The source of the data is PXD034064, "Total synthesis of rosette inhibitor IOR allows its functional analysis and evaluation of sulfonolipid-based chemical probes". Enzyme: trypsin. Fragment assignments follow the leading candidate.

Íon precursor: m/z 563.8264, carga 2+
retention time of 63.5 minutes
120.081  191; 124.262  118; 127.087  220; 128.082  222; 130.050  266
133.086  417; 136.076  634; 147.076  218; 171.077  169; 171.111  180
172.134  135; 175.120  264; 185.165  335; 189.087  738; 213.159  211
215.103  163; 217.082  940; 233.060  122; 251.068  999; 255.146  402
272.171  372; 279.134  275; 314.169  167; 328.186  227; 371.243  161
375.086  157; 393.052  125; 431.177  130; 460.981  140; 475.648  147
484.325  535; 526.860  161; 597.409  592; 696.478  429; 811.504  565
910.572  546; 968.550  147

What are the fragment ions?
b2 217.082, a2 189.087, y5 597.409, y7 811.504, y8 910.572, y4 484.325, y6 696.478, y2-NH3 255.146, y2 272.171, int(VL-CO) 185.165, y1 175.120, int(DVL) 328.186, int(VL) 213.159, int(VDV) 314.169, int(VD) 215.103, y3 371.243, b4 431.177

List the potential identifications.
SEVDVLIVPR, near certain, 99%